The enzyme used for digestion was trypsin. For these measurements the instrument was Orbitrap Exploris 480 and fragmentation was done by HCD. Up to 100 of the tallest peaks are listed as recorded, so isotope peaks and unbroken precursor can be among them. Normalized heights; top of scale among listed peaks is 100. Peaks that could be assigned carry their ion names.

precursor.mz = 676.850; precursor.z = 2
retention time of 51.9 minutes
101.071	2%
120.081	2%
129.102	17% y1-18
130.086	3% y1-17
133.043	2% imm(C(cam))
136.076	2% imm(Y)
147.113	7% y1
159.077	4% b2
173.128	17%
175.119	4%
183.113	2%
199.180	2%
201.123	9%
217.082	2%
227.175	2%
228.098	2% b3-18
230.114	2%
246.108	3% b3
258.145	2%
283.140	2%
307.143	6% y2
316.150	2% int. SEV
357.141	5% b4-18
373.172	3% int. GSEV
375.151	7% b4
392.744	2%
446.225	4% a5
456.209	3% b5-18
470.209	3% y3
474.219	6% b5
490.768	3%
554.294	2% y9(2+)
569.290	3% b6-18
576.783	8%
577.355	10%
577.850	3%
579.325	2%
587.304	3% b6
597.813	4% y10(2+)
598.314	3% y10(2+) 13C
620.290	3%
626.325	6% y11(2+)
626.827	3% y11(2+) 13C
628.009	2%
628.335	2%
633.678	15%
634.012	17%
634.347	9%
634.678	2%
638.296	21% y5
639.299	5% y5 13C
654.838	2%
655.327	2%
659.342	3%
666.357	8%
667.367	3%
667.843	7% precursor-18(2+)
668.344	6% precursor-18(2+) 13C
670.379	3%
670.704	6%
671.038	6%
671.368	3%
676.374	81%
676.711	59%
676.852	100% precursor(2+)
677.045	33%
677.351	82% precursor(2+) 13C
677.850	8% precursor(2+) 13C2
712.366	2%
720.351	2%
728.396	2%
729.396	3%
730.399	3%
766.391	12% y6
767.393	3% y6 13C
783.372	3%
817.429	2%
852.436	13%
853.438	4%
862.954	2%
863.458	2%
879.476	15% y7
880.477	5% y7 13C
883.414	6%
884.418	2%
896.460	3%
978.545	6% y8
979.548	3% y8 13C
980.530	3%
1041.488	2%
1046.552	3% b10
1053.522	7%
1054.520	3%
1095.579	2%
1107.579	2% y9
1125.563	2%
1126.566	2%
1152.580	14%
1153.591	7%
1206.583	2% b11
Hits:
* TGSEVLKPAYC[Carbamidomethyl]K (prob. 99%)
Modifications: carbamidomethylation on C11 | Chemical formula: C59H97N15O19S | Calculated mass: 1351.6806 Da | Explained intensity: 47% | Bonds covered: 10 of 11 | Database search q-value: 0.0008 | Measured neutral mass: 1351.685 Da | Order not shown by the fragments: P8-A9